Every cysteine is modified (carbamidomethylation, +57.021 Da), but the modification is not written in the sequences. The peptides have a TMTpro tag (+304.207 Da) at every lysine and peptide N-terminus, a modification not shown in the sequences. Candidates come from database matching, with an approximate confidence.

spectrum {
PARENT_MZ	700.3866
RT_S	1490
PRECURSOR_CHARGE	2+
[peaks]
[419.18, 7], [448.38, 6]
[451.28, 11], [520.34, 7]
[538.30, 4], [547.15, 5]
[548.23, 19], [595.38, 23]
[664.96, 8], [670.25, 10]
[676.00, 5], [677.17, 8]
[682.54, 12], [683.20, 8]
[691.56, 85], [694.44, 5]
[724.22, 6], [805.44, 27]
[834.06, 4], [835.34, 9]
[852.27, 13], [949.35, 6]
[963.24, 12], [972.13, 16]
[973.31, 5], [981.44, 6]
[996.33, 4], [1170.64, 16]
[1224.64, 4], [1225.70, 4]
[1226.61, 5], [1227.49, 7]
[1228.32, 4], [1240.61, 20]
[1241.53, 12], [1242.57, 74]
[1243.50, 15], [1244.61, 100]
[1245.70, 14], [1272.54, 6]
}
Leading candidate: NEQEGSK
Probability: 99%
Molecular formula: C46[13C]14H100N12[15N]4O21; Error: -1.0 ppm; Backbone bonds with an ion: 6 of 6; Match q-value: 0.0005; Precursor neutral mass: 1398.759 Da; Order taken from the database: none
Interpreted peaks: b1 419.18, y1 451.28, y2 538.30, b2 548.23, y3 595.38, p-H2O^2 691.56, y4 724.22, b4 805.44, y5-NH3 835.34, y5 852.27, b6 949.35, y6 981.44

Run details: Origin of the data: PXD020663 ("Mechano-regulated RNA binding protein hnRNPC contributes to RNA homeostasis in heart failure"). The sample was taken from Homo sapiens. For digestion, trypsin was used. Measured on Orbitrap Fusion Lumos (CID). Fragments were measured at unit resolution, so match them within 0.5 m/z.